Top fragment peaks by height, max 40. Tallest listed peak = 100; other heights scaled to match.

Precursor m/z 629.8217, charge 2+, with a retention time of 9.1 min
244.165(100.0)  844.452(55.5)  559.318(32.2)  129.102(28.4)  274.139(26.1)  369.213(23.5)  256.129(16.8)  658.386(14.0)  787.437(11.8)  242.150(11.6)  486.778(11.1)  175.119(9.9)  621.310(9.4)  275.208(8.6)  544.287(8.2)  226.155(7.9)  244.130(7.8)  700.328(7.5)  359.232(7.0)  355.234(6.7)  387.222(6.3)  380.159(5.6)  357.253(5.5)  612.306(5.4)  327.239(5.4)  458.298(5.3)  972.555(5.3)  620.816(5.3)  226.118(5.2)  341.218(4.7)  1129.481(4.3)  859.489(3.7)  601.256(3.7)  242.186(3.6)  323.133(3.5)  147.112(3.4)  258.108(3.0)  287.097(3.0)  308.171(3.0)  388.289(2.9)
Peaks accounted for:
175.119  y1
559.318  y5
658.386  y6
787.437  y7
844.452  y8
972.555  y9
486.778  y9^2
544.287  y10^2
287.097  b3
601.256  b6
700.328  b7
620.816  precursor-H2O^2
621.310  precursor-NH3^2
Sequences that fit:
1. GNDKGEVPSTVR (very high)
PTMs: none; Chemical formula: C51H87N17O20; Monoisotopic mass: 1257.6313 Da; Mass error: -2.0 ppm; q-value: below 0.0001; Organism: Akkermansia muciniphila

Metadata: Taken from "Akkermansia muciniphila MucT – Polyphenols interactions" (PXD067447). Source species: Akkermansia muciniphila ATCC BAA-835. Recorded for this sample: strain: MucT (ATCC BAA-835); material: cells; medium: basal medium; treatment: vehicle control; time: 21 h. Protein cleavage by trypsin. For these measurements the instrument was Orbitrap Exploris 480 and fragmentation was done by HCD.